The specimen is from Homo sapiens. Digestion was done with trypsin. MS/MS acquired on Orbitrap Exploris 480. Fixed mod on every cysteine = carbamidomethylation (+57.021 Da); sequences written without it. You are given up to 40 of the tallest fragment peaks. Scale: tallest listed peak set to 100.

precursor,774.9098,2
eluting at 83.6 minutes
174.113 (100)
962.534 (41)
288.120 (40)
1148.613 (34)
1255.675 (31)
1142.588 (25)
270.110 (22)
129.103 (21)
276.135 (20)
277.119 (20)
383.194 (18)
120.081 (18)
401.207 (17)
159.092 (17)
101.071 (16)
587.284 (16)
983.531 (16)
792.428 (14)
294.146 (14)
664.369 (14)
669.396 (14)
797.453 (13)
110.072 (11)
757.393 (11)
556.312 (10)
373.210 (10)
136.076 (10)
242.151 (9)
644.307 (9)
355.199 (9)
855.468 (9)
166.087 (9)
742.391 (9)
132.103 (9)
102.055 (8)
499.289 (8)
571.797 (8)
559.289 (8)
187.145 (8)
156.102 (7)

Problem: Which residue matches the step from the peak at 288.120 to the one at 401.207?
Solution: The gap equals 113.087 and corresponds to leucine or isoleucine (L/I), which has a residue mass of 113.084.

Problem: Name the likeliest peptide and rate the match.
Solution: ADTLWGIQKELQF
Estimated confidence: very high

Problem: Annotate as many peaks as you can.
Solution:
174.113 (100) ?
962.534 (41) y8
288.120 (40) b3
1148.613 (34) y9
1255.675 (31) b11
1142.588 (25) b10
270.110 (22) b3-H2O
129.103 (21) ?
276.135 (20) y2-H2O
277.119 (20) y2-NH3
383.194 (18) b4-H2O
120.081 (18) imm. F
401.207 (17) b4
159.092 (17) imm. W
101.071 (16) imm. Q
587.284 (16) b5
983.531 (16) ?
792.428 (14) y6
294.146 (14) y2
664.369 (14) y5
669.396 (14) ?
797.453 (13) ?
110.072 (11) ?
757.393 (11) b7
556.312 (10) ?
373.210 (10) a4
136.076 (10) ?
242.151 (9) internal IQ
644.307 (9) b6
355.199 (9) ?
855.468 (9) ?
166.087 (9) y1
742.391 (9) ?
132.103 (9) ?
102.055 (8) imm. E
499.289 (8) internal IQKE
571.797 (8) b10^2+
559.289 (8) a5
187.145 (8) ?
156.102 (7) ?